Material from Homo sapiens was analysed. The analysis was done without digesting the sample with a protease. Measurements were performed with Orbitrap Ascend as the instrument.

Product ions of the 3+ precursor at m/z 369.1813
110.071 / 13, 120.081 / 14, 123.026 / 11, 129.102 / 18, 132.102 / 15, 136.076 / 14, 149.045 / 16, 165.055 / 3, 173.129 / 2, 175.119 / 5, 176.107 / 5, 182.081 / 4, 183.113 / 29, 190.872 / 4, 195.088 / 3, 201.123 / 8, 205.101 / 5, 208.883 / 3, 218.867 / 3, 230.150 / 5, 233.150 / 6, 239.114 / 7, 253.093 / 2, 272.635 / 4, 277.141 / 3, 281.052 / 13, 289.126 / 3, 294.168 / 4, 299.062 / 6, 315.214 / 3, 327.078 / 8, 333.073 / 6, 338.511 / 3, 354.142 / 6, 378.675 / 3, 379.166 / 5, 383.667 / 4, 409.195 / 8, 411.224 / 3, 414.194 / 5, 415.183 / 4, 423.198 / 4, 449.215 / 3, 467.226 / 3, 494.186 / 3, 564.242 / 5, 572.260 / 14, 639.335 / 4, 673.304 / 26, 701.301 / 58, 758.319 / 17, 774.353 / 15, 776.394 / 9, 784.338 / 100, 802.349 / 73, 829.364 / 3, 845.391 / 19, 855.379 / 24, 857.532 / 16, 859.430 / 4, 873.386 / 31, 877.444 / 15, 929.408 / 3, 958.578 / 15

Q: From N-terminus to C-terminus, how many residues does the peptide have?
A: 9 amino acid residues.

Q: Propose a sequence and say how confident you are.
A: HRDYETATL (confidence 0.99)

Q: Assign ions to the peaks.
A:
y(1) 132.102
y(2) 233.150
b(2) 294.168
b(3) 409.195
b(3)^2 205.101
b(4) 572.260
b(5) 701.301
b(6) 802.349
b(7) 873.386
b(2)-17 277.141
b(6)-18 784.338
b(7)-18 855.379
a(5) 673.304
a(6) 774.353
a(7) 845.391
int RDYE 564.242
immonium H 110.071
immonium Y 136.076

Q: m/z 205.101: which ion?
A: The peak at m/z 205.101 comes from b(3)^2, that is, the first 3 residues (HRD), charge 2+.

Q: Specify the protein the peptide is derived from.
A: Alpha-actinin-4 (ACTN4, O43707), residues 438 to 446.

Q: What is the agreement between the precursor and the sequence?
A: Calculated m/z: 369.1806; error: +1.9 ppm.